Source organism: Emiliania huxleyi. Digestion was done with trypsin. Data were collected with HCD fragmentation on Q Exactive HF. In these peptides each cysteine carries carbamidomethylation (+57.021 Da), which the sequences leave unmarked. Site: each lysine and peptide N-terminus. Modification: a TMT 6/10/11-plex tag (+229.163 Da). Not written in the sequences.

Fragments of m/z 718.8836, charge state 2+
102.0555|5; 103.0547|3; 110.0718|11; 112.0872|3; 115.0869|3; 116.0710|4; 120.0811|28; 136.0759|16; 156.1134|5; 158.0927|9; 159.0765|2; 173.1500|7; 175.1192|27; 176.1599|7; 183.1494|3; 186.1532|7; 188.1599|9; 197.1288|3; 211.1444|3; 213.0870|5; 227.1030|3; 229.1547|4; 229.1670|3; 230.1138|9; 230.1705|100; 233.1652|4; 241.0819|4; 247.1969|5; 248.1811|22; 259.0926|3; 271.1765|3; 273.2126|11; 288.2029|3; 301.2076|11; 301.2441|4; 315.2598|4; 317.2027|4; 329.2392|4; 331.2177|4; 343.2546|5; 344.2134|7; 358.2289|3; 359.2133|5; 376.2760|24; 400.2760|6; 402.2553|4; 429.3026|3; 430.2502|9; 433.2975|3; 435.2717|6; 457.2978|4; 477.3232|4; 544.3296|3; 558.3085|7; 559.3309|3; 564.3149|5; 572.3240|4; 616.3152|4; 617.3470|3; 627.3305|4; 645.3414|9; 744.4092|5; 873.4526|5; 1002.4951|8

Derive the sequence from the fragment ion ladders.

The precursor has m/z 718.8836 and charge 2+, which gives a neutral mass of 1435.753 Da.

For the y series, read from the C-terminus and start from water plus a proton (19.018):
y1 175.1192: +156.1014 = R
y2 288.2029: +113.0837 = L/I
y3 435.2717: +147.0688 = F
y4 564.3149: +129.0432 = E
From the final y ion to the full peptide (MH+): 872.45 = an unassigned stretch

b ladder, read from the N-terminal end, beginning with a proton (1.007):
b1 301.2076: +300.2003 = A with the terminal +229.16
b2 430.2502: +129.0426 = E
b3 558.3085: +128.0583 = Q
b4 645.3414: +87.0329 = S
b5 744.4092: +99.0678 = V
b6 873.4526: +129.0434 = E
b7 1002.4951: +129.0425 = E
Last b ion to MH+ minus water: 416.25 = an unassigned stretch

The match is AEQSVEEFLR (calculated mass 1435.751 Da). Note that the steps do not separate L from I.

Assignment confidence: 0.99
Labelled peaks:
230.17: whole tag
120.08: imm. F
175.12: y1
301.21: b1
273.21: a1
645.34: b4
158.09: y1-NH3
430.25: b2
1002.50: b7
558.31: b3
435.27: y3
873.45: b6
102.06: imm. E
564.31: y4
744.41: b5
402.26: a2
627.33: b4-H2O
271.18: y2-NH3
288.20: y2
112.09: imm. R-NH3
617.35: a4